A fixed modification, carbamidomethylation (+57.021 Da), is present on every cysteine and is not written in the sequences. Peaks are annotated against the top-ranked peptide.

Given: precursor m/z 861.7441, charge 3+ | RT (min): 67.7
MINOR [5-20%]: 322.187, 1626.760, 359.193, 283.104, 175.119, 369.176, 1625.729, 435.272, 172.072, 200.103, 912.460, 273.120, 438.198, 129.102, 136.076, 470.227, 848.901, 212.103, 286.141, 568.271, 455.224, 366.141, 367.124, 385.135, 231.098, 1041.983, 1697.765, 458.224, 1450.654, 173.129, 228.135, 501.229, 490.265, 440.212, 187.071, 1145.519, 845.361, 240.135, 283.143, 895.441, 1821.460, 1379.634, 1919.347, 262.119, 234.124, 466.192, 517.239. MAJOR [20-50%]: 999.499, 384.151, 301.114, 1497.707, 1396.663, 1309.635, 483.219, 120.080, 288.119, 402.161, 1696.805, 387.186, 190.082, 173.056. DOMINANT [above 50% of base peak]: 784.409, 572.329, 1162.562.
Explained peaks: y1 175.12 | y2 322.19 | y3 435.27 | y4 572.33 | y6 784.41 | y7 912.46 | y8 999.50 | y9 1162.56 | y10 1309.64 | y11 1396.66 | y12 1497.71 | y14 1696.81 | y14++ 848.90 | b2 173.06 | b3 301.11 | b4 402.16 | b5 501.23 | y7-NH3 895.44 | y11-NH3 1379.63 | b3-H2O 283.10 | b4-H2O 384.15 | b4-NH3 385.14 | b5-H2O 483.22 | a3 273.12 | internal EG 187.07 | internal AQ 200.10 | internal GVA 228.14 | internal TE 231.10 | internal EGV 286.14 | internal TEG 288.12 | internal VTEG 387.19 | F immonium 120.08 | Y immonium 136.08
Match: N(deam)GQTVTEGVAQTSFYSQPDHLFR
Confidence: 90%
Lower-ranked matches: NGQ(deam)TVTEGVAQTSFYSQPDHLFR, probability 10%
The peaks do not settle the modification site.
Modified residues: deamidation on N1 | Chemical formula: C113H167N31O39 | Theoretical neutral mass: 2582.2037 Da | Explained intensity: 72% | Backbone bonds with an ion: 16 of 22 | Protein: HLA class II histocompatibility antigen, DO alpha chain (HLA-DOA, P06340) | Position in protein: 150-172 | Species: Homo sapiens | Observed mass: 2582.210 Da | Order not fixed by the main ion series: N1-G2, T6-V9, A10-Q11, P18-D19

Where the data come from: Origin (species): Homo sapiens. The sample: clinical group: histologically normal; time: adult; material: B cells; extract: SDS-PAGE gel protein fractionation; method: gel fractionation, LTQ Orbitrap Elite; fraction: 18. The protease here was trypsin. Fragmentation was done with HCD.